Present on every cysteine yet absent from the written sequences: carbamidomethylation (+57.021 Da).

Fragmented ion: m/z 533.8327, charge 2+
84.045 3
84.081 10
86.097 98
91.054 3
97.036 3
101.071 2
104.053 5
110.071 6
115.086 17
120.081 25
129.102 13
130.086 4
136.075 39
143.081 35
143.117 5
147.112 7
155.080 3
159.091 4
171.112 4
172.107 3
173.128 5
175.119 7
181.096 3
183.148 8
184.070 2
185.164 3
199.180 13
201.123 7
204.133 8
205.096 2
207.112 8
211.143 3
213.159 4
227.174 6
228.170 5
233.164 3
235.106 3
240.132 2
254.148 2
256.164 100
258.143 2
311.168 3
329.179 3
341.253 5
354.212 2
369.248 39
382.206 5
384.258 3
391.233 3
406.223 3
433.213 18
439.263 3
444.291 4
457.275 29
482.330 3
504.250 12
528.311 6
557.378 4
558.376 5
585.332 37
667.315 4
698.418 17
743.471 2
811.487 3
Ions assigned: 147.112: y1 +K; 204.133: y2 +G; 457.275: y5 +PGV; 528.311: y6 +A; 585.332: y7 +G; 698.418: y8 +L; 143.081: b1 +[Carbamyl]-V; 256.164: b2 +L; 369.248: b3 +L; 482.330: b4 +L; 129.102: y1-H2O; 130.086: y1-NH3; 115.086: a1; 228.170: a2; 341.253: a3; 143.117: int LG-CO; 155.080: int PG; 171.112: int LG; 199.180: int LL-CO; 227.174: int LL; 254.148: int PGV; 311.168: int PGVG; 84.081: Imm-K-NH3; 86.097: Imm-L/I
Peptide: [Carbamyl]-VLLLGAPGVGK (99%)
Monoisotopic mass: 1065.6546 Da; Precursor mass error: -3.5 ppm; Share of listed intensity explained: 67%; Order taken from the database: P7-V9

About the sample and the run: The sample analysed here came from Homo sapiens. Sample conditions: material: glioblastoma cell line cells. Method used for fragmentation: HCD.